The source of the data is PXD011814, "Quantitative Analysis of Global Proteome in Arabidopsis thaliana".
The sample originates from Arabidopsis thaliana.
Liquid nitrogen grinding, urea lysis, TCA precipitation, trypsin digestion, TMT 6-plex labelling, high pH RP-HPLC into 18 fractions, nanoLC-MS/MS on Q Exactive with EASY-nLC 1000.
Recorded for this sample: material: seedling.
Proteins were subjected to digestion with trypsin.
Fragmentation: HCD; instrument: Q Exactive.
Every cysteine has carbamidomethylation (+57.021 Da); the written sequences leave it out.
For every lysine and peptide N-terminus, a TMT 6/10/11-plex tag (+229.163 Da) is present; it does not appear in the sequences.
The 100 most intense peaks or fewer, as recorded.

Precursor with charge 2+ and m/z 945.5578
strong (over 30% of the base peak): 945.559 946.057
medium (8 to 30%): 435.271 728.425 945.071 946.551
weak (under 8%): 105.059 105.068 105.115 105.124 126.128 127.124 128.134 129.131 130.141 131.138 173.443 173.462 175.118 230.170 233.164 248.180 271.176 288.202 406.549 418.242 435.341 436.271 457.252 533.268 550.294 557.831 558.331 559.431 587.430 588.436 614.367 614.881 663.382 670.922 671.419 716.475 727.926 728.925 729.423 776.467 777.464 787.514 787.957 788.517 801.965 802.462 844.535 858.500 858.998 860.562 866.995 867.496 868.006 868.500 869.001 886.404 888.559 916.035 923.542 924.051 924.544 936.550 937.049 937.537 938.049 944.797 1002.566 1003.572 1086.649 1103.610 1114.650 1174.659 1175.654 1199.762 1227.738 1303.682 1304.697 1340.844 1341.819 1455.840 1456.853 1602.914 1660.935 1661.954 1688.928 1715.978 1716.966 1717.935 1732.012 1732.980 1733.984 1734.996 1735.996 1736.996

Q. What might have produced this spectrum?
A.
* KEATPELLDFIR (secure)

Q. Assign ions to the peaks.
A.
reporter ion: 126.128
reporter ion: 127.124
reporter ion: 128.134
reporter ion: 129.131
reporter ion: 130.141
reporter ion: 131.138
y1: 175.118
whole tag: 230.170
y2-NH3: 271.176
y2: 288.202
y3-NH3: 418.242
y3: 435.271
y3 M+1: 436.271
y4-NH3: 533.268
y4: 550.294
b6 2+: 557.831
b6 2+ M+1: 558.331
a1: 559.431
b1: 587.430
b1 M+1: 588.436
b7 2+: 614.367
y5: 663.382
b8 2+: 670.922
b8 2+ M+1: 671.419
b2: 716.475
b9 2+: 728.425
b9 2+ M+1: 728.925
b9 2+ M+2: 729.423
y6: 776.467
y6 M+1: 777.464
b3: 787.514
b3 M+1: 788.517
b10 2+: 801.965
b10 2+ M+1: 802.462
b11 2+: 858.500
b11 2+ M+1: 858.998
a4: 860.562
b4: 888.559
p-H2O 2+: 936.550
p-NH3 2+: 937.049
p 2+: 945.559
p 2+ M+1: 946.057
p 2+ M+2: 946.551
y8: 1002.566
y8 M+1: 1003.572
a6: 1086.649
y9: 1103.610
b6: 1114.650
y10: 1174.659
y10 M+1: 1175.654
b7: 1227.738
y11: 1303.682
y11 M+1: 1304.697
b8: 1340.844
b9: 1455.840
b9 M+1: 1456.853
b10: 1602.914
b11: 1715.978

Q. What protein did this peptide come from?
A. Phosphomannomutase (PMM, O80840), residues 23 to 34; the same sequence is also encoded elsewhere (other genes: 1).